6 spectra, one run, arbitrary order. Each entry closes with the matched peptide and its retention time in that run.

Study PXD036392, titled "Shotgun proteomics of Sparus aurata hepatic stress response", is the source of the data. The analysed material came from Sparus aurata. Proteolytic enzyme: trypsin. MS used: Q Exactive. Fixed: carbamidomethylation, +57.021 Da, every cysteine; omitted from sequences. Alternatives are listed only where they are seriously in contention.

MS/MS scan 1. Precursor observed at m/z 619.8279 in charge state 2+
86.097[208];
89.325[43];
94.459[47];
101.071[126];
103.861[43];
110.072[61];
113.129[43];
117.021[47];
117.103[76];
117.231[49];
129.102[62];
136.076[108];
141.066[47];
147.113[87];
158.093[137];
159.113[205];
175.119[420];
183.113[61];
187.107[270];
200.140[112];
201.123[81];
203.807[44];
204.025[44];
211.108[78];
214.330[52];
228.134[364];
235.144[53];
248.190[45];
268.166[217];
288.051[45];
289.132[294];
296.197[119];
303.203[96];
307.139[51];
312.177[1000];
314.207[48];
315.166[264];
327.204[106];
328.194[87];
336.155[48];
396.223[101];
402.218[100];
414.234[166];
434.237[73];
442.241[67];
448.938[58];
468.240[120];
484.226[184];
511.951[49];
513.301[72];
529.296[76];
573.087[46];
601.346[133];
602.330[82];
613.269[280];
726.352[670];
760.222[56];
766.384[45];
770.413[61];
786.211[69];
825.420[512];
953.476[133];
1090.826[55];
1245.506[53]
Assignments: 175.119 (y1 +R), 312.177 (y2 +H), 484.226 (y4 +GD), 613.269 (y5 +E), 307.139 (y5^2+), 726.352 (y6 +I), 825.420 (y7 +V), 953.476 (y8 +Q), 187.107 (b2 +VS), 414.234 (b4 +VQ), 513.301 (b5 +V), 158.093 (y1-NH3), 468.240 (y8-H2O^2+), 268.166 (b3-H2O), 396.223 (b4-H2O), 159.113 (a2), 200.140 (internal VQ-CO), 228.134 (internal VQ), 315.166 (internal SVQ), 327.204 (internal VQV), 86.097 (immonium L/I), 101.071 (immonium Q), 110.072 (immonium H)
Shortlist:
#1 VSVQVIEGDHR | 99%
RT: 33.1 min

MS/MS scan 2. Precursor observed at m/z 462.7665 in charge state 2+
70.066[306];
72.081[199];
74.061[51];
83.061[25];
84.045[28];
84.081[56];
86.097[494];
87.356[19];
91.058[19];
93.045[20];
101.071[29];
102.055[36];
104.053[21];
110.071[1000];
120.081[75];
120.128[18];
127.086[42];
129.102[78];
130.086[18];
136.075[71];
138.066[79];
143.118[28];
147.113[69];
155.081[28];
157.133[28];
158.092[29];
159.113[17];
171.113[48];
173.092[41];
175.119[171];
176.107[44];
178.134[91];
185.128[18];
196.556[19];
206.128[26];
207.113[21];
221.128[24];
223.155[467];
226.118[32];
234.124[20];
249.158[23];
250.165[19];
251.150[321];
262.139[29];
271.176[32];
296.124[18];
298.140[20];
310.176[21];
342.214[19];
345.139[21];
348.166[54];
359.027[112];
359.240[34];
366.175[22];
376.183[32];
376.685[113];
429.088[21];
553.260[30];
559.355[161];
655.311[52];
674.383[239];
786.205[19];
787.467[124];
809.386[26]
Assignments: 175.119 (y1 +R), 359.240 (y3 +AL), 559.355 (y5 +TV), 674.383 (y6 +D), 787.467 (y7 +L), 251.150 (b2 +HL), 366.175 (b3 +D), 158.092 (y1-NH3), 271.176 (y2-NH3), 342.214 (y3-NH3), 348.166 (b3-H2O), 223.155 (a2), 143.118 (internal VA-CO), 157.133 (internal AL-CO), 171.113 (internal VA), 185.128 (internal AL), 72.081 (immonium V), 74.061 (immonium T), 86.097 (immonium L/I), 110.071 (immonium H)
Shortlist:
#1 HLDTVALR | 99%
RT: 27.2 min

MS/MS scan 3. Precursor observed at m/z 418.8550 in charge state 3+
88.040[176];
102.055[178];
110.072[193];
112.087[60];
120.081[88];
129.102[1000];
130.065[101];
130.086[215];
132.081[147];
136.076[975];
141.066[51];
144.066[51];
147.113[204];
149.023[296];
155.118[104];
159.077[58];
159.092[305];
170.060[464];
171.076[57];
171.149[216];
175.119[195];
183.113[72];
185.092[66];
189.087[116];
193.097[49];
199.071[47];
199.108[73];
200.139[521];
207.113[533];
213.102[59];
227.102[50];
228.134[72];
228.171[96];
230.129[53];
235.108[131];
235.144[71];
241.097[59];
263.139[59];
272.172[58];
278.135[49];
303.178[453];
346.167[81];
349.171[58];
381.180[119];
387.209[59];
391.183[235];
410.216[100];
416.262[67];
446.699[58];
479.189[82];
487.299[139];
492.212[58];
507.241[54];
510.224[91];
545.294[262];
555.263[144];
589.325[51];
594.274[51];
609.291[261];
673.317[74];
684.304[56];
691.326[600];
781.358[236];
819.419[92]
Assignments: 175.119 (y1 +R), 303.178 (y2 +Q), 555.263 (y4 +HD), 278.135 (y4^2+), 684.304 (y5 +E), 781.358 (y6 +P), 391.183 (y6^2+), 446.699 (y7-H2O^2+), 230.129 (a2), 88.040 (immonium D), 102.055 (immonium E), 110.072 (immonium H), 112.087 (immonium R-NH3), 159.092 (immonium W)
Shortlist:
#1 WASEPEHDQR | 99%
RT: 20.0 min

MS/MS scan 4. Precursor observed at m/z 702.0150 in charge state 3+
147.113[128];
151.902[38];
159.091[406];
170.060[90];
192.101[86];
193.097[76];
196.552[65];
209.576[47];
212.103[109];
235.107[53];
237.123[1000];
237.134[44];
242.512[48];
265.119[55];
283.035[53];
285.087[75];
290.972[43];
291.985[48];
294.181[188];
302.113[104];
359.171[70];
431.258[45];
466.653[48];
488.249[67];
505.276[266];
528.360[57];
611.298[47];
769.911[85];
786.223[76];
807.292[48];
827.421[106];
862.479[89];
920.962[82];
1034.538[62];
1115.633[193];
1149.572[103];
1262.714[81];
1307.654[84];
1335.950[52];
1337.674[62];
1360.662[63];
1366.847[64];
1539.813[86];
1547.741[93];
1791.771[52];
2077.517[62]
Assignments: 147.113 (y1 +K), 294.181 (y2 +F), 505.276 (y4 +PN), 862.479 (y7 +PFL), 1115.633 (y9 +PR), 1262.714 (y10 +F), 769.911 (y12^2+ +FE), 827.421 (y13^2+ +D), 265.119 (b2 +TY), 488.249 (y4-NH3), 237.123 (a2), 212.103 (internal PN), 302.113 (internal WD), 359.171 (internal PNF), 159.091 (immonium W)
Shortlist:
#1 TYWDFEFPRPFLPNFK | 99%
RT: 144.1 min

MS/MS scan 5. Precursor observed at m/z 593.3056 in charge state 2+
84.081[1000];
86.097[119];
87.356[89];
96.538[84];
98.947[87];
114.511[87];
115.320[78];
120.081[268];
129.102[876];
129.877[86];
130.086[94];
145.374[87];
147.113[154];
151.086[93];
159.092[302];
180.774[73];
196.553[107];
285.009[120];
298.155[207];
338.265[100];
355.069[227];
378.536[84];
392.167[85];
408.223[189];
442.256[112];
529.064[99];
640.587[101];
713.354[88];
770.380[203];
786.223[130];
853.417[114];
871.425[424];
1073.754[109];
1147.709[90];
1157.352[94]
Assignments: 147.113 (y1 +K), 408.223 (y4 +GGF), 713.354 (y7 +SAF), 770.380 (y8 +G), 871.425 (y9 +T), 129.102 (y1-H2O), 130.086 (y1-NH3), 853.417 (y9-H2O), 298.155 (b2-NH3), 84.081 (immonium K-NH3), 120.081 (immonium F), 159.092 (immonium W)
Shortlist:
#1 KWTGSAFGGFK | 99%
RT: 57.8 min

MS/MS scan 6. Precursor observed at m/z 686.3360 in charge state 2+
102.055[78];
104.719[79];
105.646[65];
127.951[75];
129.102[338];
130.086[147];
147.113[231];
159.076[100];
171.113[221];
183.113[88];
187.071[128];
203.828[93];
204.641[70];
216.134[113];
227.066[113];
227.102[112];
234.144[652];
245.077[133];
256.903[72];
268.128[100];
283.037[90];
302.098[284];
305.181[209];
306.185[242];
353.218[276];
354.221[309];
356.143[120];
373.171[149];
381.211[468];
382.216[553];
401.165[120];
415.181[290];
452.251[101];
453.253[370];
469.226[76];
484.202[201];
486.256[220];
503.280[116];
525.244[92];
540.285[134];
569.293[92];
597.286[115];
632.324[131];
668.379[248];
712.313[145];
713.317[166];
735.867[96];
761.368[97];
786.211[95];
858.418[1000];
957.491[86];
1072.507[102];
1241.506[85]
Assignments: 147.113 (y1 +K), 503.280 (y4 +QLD), 632.324 (y5 +E), 761.368 (y6 +E), 858.418 (y7 +P), 957.491 (y8 +V), 1072.507 (y9 +D), 171.113 (b2 +LG), 415.181 (b4 +ED), 129.102 (y1-H2O), 130.086 (y1-NH3), 486.256 (y4-NH3), 302.098 (internal GED), 356.143 (internal PEE), 401.165 (internal GEDV), 484.202 (internal PEEQ), 597.286 (internal PEEQL), 712.313 (internal PEEQLD), 102.055 (immonium E)
Shortlist:
#1 LGEDVPEEQLDK | 99%
RT: 51.5 min